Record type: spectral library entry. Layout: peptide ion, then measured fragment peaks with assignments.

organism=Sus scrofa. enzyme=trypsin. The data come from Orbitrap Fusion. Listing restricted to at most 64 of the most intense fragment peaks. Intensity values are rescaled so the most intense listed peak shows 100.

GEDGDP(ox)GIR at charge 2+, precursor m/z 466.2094
96.045 2
102.056 5 immonium E
110.073 1
124.041 5
127.052 1
129.104 4
141.067 23
142.051 1
145.063 1 internal-DG-CO
159.078 30 a2
170.047 1
171.078 2 internal-P(ox)G
173.057 3 internal-DG
175.121 7 y1
187.073 19 b2
227.069 2
229.642 5 y4^2
284.091 2 b3-H2O
284.164 1 internal-P(ox)GI
288.086 3 internal-DGD
302.102 2 b3
335.103 1
345.229 3 y3
353.113 2
362.187 1
440.268 1 y4-H2O
441.252 8 y4-NH3
458.278 100 y4
516.283 2
573.305 2 y5
630.327 10 y6
728.335 1 y7-NH3
745.355 24 y7
Chance of being right: 90%